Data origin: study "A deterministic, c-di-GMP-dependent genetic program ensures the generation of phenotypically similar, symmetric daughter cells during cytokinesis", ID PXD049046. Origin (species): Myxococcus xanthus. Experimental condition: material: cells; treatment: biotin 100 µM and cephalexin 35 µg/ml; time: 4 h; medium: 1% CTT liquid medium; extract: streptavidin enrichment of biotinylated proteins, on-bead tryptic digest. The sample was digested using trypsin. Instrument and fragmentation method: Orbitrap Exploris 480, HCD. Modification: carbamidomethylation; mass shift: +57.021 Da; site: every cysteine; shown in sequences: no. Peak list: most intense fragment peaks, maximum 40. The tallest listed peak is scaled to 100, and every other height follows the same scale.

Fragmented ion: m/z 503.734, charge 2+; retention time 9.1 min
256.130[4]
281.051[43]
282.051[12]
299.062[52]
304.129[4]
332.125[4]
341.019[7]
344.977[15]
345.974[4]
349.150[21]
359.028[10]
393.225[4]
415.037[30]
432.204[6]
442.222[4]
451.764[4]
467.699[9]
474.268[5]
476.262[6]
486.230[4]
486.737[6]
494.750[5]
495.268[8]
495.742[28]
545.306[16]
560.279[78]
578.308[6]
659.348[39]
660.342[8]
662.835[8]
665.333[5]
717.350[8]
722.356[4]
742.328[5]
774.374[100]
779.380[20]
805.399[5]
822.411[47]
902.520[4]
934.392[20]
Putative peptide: TMGGDAAVER
Certainty: 0.99
PTMs: none
Chemical formula: C39H67N13O16S
Calculated monoisotopic mass: 1005.4549 Da
Intensity explained: 20%
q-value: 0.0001
Residues the ladder does not order: T1-M2, A7-R10
Assigned peaks:
  474.268 y4+
  545.306 y5+ +A
  660.342 y6+ +D
  717.350 y7+ +G
  774.374 y8+ +G